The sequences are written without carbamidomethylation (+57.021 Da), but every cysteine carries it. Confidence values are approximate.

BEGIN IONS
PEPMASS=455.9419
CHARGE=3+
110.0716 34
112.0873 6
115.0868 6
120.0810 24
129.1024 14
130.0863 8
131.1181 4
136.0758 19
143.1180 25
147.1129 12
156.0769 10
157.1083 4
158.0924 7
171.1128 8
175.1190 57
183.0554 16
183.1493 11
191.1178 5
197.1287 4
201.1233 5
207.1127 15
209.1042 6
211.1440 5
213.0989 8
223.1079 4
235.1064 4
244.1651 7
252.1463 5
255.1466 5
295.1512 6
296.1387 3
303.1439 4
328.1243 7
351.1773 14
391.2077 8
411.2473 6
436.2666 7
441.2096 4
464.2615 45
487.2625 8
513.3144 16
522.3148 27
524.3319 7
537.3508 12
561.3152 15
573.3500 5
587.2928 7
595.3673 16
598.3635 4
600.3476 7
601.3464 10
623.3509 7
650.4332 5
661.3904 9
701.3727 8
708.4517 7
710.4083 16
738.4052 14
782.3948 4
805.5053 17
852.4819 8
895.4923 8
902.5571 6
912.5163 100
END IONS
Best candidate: HAAALPPLALVHR, probability 0.99
Modifications: none
Chemical formula: C63H104N20O14
Backbone bonds with an ion: 9 of 12
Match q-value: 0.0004
Measured neutral mass: 1364.804 Da
Explained peaks: {"110.0716": "Imm-H", "112.0873": "Imm-R-NH3", "157.1083": "y1-H2O", "158.0924": "y1-NH3", "175.1190": "y1", "209.1042": "b2", "252.1463": "a3", "295.1512": "y2-NH3", "351.1773": "b4", "411.2473": "y3", "436.2666": "a5", "464.2615": "b5", "524.3319": "y4", "561.3152": "b6", "595.3673": "y5", "708.4517": "y6", "805.5053": "y7", "902.5571": "y8"}

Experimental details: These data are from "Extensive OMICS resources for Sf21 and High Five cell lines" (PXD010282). Organisms in this study: Spodoptera frugiperda and Trichoplusia ni. Conditions of this sample: strain: Sf21; material: cells; extract: tryptic peptides, high pH reversed-phase prefractionated; method: MaxQuant Andromeda peak list, HCD FTMS. Proteolysis: trypsin. Multiply charged fragments may be listed at their singly charged m/z, since the data were charge-deconvoluted.